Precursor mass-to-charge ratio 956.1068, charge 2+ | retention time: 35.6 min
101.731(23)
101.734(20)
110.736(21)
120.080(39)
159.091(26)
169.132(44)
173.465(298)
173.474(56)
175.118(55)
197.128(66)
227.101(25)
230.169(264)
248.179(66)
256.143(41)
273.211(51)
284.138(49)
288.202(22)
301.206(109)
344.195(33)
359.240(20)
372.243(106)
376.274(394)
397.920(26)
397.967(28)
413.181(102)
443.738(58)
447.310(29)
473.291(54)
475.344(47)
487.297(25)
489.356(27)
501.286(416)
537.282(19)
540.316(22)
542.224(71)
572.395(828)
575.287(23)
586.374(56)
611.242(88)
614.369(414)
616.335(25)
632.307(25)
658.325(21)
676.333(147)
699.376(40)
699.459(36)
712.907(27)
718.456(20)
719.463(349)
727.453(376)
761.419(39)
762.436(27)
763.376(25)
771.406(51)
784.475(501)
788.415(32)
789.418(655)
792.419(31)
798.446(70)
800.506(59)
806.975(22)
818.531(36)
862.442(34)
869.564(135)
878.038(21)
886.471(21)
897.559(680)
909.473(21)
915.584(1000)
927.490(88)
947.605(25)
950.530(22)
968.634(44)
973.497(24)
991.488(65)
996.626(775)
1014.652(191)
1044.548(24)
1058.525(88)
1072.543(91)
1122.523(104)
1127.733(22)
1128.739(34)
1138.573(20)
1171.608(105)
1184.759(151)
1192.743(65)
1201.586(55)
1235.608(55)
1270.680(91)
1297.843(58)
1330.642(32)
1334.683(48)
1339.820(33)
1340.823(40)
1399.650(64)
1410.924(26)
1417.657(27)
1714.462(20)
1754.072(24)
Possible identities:
1. (+229.16)-AAELLGLVPVFPVK(+229.16) 0.99
Molecular formula: C87[13C]8H157N17[15N]2O21; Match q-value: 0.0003; Taxon: Chaetomium thermophilum; Precursor neutral mass: 1910.199 Da; Residues whose order the peaks leave open: none
Ion assignments: {"376.274": "y1", "475.344": "y2", "572.395": "y3", "719.463": "y4", "818.531": "y5", "915.584": "y6", "1014.652": "y7", "1127.733": "y8", "1184.759": "y9", "1297.843": "y10", "1410.924": "y11", "301.206": "b1", "372.243": "b2", "501.286": "b3", "614.369": "b4", "727.453": "b5", "784.475": "b6", "897.559": "b7", "996.626": "b8", "1192.743": "b10", "1339.820": "b11", "273.211": "a1", "473.291": "a3", "586.374": "a4", "699.459": "a5", "869.564": "a7", "968.634": "a8", "169.132": "internal VP-CO", "197.128": "internal VP", "344.195": "internal PVF", "540.316": "internal PVFPV", "120.080": "imm F", "230.169": "cleaved tag", "1340.823": "b11 13C"}

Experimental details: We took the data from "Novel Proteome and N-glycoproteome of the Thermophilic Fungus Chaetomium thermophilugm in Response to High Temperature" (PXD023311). Species sampled: Thermochaetoides thermophila. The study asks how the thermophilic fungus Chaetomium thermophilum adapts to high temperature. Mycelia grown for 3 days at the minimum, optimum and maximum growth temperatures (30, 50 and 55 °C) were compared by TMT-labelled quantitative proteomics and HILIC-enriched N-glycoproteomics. Proteolysis was carried out with trypsin. Fragmentation by HCD; spectra measured on Q Exactive Plus.